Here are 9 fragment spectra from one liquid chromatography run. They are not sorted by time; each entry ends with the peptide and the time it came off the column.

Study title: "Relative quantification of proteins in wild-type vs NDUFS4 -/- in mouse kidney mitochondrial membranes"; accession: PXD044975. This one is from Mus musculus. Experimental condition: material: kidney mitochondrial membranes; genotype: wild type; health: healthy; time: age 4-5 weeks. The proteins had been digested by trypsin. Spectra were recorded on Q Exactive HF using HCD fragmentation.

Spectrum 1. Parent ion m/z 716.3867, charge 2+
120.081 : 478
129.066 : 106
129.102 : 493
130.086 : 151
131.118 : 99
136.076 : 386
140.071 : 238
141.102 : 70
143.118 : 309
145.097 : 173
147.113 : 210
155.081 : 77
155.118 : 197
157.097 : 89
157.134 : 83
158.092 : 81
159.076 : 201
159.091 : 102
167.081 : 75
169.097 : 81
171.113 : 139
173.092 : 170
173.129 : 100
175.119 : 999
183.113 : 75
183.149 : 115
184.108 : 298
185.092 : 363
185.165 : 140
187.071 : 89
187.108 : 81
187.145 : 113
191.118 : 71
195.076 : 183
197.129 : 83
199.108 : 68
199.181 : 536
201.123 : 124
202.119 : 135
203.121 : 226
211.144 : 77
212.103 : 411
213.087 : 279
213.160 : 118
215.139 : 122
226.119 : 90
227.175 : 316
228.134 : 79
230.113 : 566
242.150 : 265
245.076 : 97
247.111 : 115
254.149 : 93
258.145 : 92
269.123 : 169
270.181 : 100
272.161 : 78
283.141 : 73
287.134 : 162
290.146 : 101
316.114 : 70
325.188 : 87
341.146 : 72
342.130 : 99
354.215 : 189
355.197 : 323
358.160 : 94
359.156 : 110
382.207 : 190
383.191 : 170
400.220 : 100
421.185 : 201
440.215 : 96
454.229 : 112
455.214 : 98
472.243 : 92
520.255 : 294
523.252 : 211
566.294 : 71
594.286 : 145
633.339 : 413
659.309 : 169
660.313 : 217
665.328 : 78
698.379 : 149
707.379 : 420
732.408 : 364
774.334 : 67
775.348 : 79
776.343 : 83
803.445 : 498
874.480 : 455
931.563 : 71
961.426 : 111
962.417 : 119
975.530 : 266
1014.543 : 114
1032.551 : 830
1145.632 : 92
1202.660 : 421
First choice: QTGLGTAAVIVMDR, probability 99%
Marked peaks: 143.118 is internal-GL-CO, 145.097 is internal-TA-CO, 155.081 is internal-TA-H2O, 158.092 is y1-NH3, 159.076 is internal-TG, 171.113 is internal-GL, 173.092 is internal-TA, 175.119 is y1, 185.165 is internal-VI-CO, 202.119 is a2, 212.103 is b2-H2O, 213.087 is b2-NH3, 213.160 is internal-VI, 228.134 is internal-GLG, 230.113 is b2, 242.150 is internal-AAV, 254.149 is internal-TGL-H2O, 269.123 is b3-H2O, 272.161 is internal-TGL, 287.134 is b3, 290.146 is y2, 382.207 is b4-H2O, 383.191 is b4-NH3, 400.220 is b4, 421.185 is y3, 440.215 is b5-NH3, 520.255 is y4, 633.339 is y5, 707.379 is precursor-H2O^2+, 732.408 is y6, 803.445 is y7, 874.480 is y8, 975.530 is y9, 1014.543 is y10-H2O, 1032.551 is y10, 1145.632 is y11, 1202.660 is y12
Recorded at 42.8 min

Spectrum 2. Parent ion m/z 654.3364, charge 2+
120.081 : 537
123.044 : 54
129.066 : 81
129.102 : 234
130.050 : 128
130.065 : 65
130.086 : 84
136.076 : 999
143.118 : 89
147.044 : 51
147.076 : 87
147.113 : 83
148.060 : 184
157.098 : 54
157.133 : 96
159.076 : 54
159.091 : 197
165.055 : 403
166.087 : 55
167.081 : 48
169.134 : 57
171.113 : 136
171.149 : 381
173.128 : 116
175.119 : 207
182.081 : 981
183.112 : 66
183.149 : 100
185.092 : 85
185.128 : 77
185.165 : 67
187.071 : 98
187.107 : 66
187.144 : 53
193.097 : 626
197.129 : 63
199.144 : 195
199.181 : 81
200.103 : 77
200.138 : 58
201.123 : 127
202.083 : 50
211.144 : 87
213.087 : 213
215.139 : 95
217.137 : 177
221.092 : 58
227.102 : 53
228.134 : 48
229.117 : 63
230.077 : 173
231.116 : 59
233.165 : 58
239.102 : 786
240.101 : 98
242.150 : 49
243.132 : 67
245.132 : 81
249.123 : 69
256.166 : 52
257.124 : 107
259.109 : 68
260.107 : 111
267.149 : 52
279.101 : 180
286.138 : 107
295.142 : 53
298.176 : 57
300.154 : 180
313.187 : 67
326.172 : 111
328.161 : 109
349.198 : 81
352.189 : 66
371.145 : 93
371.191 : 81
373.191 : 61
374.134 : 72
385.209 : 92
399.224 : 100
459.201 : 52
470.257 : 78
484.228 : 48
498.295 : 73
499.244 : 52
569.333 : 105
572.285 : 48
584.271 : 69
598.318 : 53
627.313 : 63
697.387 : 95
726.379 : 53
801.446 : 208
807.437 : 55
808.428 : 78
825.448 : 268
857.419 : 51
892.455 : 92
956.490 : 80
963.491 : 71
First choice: VVGELAQQMIGY, probability 99%
Marked peaks: 136.076 is immonium Y, 171.149 is a2, 182.081 is y1, 199.144 is b2, 221.092 is y2-H2O, 239.102 is y2, 256.166 is b3, 286.138 is internal-VGE, 300.154 is internal-GEL, 313.187 is internal-LAQ, 328.161 is internal-AQQ, 352.189 is y3, 371.191 is internal-GELA, 373.191 is internal-QMI, 385.209 is b4, 399.224 is internal-VGEL, 459.201 is internal-AQQM, 498.295 is b5, 569.333 is b6, 697.387 is b7, 807.437 is b8-H2O, 808.428 is b8-NH3, 825.448 is b8, 956.490 is b9
Recorded at 51.7 min

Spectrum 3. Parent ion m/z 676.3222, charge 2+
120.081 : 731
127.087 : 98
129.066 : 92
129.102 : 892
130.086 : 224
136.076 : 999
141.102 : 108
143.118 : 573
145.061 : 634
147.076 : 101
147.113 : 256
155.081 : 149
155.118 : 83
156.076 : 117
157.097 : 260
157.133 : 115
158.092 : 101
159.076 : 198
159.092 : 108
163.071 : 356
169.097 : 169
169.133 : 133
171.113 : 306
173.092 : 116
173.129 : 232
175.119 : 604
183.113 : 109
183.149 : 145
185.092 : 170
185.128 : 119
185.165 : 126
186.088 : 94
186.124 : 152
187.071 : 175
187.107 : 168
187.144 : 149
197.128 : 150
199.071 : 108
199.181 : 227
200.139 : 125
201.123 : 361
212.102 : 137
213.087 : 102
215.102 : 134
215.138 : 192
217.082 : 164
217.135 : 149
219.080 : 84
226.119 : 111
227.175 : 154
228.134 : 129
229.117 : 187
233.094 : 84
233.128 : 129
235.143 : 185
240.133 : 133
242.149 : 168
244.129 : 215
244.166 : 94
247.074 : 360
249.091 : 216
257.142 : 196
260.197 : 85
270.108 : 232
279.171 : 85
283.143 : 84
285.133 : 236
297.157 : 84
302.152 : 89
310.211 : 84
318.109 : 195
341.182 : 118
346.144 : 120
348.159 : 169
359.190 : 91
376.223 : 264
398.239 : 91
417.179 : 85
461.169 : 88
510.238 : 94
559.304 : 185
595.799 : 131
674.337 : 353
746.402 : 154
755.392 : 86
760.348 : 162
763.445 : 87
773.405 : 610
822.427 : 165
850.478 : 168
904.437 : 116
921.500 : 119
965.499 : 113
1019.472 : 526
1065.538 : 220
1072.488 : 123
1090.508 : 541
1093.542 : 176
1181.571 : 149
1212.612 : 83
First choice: KTESIDVMDAVGS, probability 99%
Marked peaks: 145.061 is y2-H2O, 163.071 is y2, 228.134 is internal-AVG, 244.129 is y3-H2O, 318.109 is internal-MDA, 341.182 is b3-H2O, 346.144 is internal-DVM, 359.190 is b3, 417.179 is internal-VMDA, 461.169 is internal-DVMD, 510.238 is b9^2+, 559.304 is b5, 674.337 is b6, 755.392 is b7-H2O, 773.405 is b7, 904.437 is b8, 1019.472 is b9, 1072.488 is b10-H2O, 1090.508 is b10
Recorded at 36.5 min

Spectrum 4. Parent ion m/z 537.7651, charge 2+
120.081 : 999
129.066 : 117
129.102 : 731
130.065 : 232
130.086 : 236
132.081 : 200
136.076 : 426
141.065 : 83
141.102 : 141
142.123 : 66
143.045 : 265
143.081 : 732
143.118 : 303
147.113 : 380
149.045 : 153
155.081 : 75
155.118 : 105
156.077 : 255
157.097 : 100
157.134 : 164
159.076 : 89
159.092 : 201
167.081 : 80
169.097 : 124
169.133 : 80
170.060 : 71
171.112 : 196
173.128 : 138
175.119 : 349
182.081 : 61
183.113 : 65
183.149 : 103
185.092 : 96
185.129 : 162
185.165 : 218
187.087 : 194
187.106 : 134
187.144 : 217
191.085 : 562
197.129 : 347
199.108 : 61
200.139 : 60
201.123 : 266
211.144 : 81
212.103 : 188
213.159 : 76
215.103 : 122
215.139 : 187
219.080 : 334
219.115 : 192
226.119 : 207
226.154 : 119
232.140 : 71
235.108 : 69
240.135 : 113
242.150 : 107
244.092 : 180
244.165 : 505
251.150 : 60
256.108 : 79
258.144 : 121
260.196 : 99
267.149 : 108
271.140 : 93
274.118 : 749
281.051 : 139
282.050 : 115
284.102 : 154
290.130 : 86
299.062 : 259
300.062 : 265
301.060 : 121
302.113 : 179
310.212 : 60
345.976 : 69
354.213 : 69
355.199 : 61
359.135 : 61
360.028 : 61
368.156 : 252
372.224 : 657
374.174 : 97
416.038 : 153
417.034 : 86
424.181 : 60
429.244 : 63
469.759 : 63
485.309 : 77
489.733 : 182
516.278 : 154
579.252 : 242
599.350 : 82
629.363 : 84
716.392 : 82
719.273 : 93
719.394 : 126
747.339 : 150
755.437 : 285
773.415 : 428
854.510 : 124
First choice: DWGSLSGQPK, probability 99%
Marked peaks: 129.102 is y1-H2O, 130.086 is y1-NH3, 147.113 is y1, 159.092 is immonium W, 226.154 is y2-H2O, 240.135 is internal-GSL-H2O, 244.165 is y2, 258.144 is internal-GSL, 274.118 is a2, 284.102 is b2-H2O, 302.113 is b2, 354.213 is y3-H2O, 355.199 is y3-NH3, 359.135 is b3, 372.224 is y3, 429.244 is y4, 516.278 is y5, 629.363 is y6, 716.392 is y7, 773.415 is y8
Recorded at 30.3 min

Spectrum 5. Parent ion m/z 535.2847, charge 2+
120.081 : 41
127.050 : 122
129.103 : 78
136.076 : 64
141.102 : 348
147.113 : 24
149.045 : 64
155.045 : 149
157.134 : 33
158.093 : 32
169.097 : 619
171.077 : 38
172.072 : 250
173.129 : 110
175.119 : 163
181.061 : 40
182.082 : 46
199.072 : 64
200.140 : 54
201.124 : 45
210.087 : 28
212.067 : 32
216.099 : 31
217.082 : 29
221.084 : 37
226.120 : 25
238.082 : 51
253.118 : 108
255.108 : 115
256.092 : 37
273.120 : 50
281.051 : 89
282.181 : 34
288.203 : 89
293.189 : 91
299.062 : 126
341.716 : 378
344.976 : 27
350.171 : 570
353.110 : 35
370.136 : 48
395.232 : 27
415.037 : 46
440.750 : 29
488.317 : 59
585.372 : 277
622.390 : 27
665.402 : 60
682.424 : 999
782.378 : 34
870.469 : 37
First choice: GNTDPPTVIR, probability 99%
Marked peaks: 155.045 is b2-NH3, 158.093 is y1-NH3, 172.072 is b2, 173.129 is internal-TV-CO, 175.119 is y1, 199.072 is internal-TD-H2O, 201.124 is internal-TV, 216.099 is internal-NT, 217.082 is internal-TD, 255.108 is b3-H2O, 256.092 is b3-NH3, 273.120 is b3, 288.203 is y2, 293.189 is y5^2+, 341.716 is y6^2+, 370.136 is b4-H2O, 395.232 is internal-PPTV, 440.750 is y8-H2O^2+, 488.317 is y4, 585.372 is y5, 665.402 is y6-NH3, 682.424 is y6
Recorded at 21.0 min

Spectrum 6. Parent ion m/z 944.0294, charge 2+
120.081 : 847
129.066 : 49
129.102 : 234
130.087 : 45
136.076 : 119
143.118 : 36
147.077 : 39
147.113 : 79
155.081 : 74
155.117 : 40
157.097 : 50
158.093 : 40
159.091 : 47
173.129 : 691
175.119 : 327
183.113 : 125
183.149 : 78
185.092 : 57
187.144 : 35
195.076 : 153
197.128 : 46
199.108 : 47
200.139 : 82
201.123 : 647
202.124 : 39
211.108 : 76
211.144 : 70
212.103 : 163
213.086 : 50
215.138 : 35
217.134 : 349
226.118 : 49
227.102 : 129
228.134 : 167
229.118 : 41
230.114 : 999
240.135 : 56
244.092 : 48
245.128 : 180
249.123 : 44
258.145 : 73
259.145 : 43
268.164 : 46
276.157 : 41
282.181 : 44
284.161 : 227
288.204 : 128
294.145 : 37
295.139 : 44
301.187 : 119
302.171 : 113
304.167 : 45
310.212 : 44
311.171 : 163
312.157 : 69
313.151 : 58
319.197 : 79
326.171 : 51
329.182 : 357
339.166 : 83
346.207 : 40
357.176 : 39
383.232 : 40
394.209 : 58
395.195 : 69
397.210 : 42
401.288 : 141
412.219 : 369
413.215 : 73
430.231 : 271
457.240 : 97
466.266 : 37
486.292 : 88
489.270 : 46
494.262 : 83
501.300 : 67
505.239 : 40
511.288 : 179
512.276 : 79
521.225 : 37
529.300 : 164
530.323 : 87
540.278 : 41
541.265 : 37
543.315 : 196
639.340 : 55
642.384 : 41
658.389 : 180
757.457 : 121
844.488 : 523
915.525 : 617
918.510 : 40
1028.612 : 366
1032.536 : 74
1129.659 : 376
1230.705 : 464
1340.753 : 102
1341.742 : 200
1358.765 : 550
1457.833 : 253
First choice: TVTQVQTTLASVQELLR, probability 99%
Marked peaks: 158.093 is y1-NH3, 173.129 is a2, 175.119 is y1, 183.113 is b2-H2O, 187.144 is internal-TL-CO, 197.128 is internal-TL-H2O, 200.139 is internal-QV-CO, 201.123 is b2, 212.103 is internal-TQ-H2O, 215.138 is internal-TL, 228.134 is internal-QV, 230.114 is internal-TQ, 240.135 is internal-ASV-H2O, 258.145 is internal-ASV, 284.161 is b3-H2O, 288.204 is y2, 302.171 is b3, 311.171 is internal-VTQ-H2O, 329.182 is internal-VTQ, 339.166 is internal-VQE-H2O, 357.176 is internal-VQE, 401.288 is y3, 412.219 is b4-H2O, 430.231 is b4, 457.240 is internal-TQVQ, 501.300 is a5, 511.288 is b5-H2O, 512.276 is b5-NH3, 529.300 is b5, 639.340 is b6-H2O, 658.389 is y5, 757.457 is y6, 844.488 is y7, 915.525 is y8, 1028.612 is y9, 1129.659 is y10, 1230.705 is y11, 1340.753 is y12-H2O, 1341.742 is y12-NH3, 1358.765 is y12, 1457.833 is y13
Recorded at 61.5 min

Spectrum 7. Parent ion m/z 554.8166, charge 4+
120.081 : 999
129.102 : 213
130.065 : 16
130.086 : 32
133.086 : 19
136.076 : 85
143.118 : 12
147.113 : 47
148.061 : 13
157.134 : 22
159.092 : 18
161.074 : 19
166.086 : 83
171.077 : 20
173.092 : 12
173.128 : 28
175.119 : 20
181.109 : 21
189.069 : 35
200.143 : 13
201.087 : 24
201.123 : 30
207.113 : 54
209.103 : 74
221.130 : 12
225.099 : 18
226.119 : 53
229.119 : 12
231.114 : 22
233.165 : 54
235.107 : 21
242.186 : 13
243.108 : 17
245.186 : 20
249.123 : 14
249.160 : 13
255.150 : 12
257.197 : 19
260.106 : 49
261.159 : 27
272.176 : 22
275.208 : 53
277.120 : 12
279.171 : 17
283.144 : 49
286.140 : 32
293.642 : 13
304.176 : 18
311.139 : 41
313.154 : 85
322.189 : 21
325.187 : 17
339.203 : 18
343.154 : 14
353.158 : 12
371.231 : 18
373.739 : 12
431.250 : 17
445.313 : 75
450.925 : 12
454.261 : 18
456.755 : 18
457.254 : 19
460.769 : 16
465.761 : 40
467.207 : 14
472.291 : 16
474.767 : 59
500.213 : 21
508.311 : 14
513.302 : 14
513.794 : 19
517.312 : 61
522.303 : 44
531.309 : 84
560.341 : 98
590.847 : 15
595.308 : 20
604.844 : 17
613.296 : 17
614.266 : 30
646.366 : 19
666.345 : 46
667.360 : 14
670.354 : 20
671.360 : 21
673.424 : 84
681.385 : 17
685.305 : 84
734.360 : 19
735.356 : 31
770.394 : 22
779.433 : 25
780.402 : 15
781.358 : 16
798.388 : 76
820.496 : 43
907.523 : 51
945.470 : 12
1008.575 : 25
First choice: HALKPQVSSIFTSFLDGLKK, probability 99%
Marked peaks: 120.081 is immonium F, 129.102 is y1-H2O, 130.086 is y1-NH3, 147.113 is y1, 173.128 is internal-SI-CO, 181.109 is a2, 201.123 is internal-SI, 207.113 is internal-SF-CO, 209.103 is b2, 221.130 is internal-FT-CO, 226.119 is internal-PQ, 229.119 is internal-LD, 231.114 is internal-FT-H2O, 233.165 is internal-IF-CO, 235.107 is internal-SF, 242.186 is internal-LK, 249.123 is internal-FT, 257.197 is y2-H2O, 261.159 is internal-IF, 275.208 is y2, 286.140 is internal-LDG, 304.176 is b3-H2O, 322.189 is b3, 325.187 is internal-PQV, 431.250 is b8^2+, 445.313 is y4, 465.761 is b9-H2O^2+, 474.767 is b9^2+, 522.303 is b10-H2O^2+, 531.309 is b10^2+, 560.341 is y5, 604.844 is b11^2+, 646.366 is b12-H2O^2+, 673.424 is y6, 820.496 is y7, 907.523 is y8, 1008.575 is y9
Recorded at 53.1 min

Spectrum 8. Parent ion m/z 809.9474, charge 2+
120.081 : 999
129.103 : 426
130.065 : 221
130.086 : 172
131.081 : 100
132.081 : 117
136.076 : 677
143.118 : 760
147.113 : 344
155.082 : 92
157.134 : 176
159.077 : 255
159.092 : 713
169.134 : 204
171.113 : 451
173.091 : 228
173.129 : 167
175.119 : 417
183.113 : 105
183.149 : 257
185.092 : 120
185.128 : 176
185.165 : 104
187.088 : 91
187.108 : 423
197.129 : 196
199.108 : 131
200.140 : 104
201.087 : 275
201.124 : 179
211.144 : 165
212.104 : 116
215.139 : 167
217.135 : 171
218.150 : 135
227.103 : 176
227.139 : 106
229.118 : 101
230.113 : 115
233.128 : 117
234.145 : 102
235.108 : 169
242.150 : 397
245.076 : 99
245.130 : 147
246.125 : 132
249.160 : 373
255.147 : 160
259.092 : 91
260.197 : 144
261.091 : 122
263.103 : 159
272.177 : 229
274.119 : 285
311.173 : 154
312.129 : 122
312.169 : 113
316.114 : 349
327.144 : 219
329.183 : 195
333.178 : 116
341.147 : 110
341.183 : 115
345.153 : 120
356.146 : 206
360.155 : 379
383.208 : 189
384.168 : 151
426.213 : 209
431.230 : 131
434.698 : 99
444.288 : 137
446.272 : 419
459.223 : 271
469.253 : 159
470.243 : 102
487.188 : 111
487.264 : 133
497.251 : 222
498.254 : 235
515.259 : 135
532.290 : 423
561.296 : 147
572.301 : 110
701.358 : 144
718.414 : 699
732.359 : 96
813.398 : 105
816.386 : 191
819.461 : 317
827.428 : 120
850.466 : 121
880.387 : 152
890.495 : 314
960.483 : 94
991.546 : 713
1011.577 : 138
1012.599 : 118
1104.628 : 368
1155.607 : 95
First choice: GIASWITATPFDVIK, probability 99%
Marked peaks: 120.081 is immonium F, 129.103 is y1-H2O, 130.086 is y1-NH3, 143.118 is a2, 147.113 is y1, 159.092 is immonium W, 171.113 is b2, 242.150 is b3, 260.197 is y2, 311.173 is b4-H2O, 327.144 is internal-ASW-H2O, 329.183 is b4, 345.153 is internal-ASW, 360.155 is internal-PFD, 459.223 is internal-PFDV, 487.264 is a5, 497.251 is b5-H2O, 515.259 is b5, 718.414 is y6, 819.461 is y7, 890.495 is y8, 991.546 is y9, 1104.628 is y10
Recorded at 64.6 min

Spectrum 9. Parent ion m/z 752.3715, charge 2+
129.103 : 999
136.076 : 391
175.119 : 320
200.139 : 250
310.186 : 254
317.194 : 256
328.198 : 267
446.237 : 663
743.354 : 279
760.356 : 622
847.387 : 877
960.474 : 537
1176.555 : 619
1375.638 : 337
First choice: KAQSELSGAADEAAR, probability 99%
Marked peaks: 175.119 is y1, 200.139 is b2, 310.186 is b3-H2O, 317.194 is y3, 328.198 is b3, 446.237 is y4, 760.356 is y8, 847.387 is y9, 960.474 is y10, 1176.555 is y12, 1375.638 is y14
Recorded at 16.4 min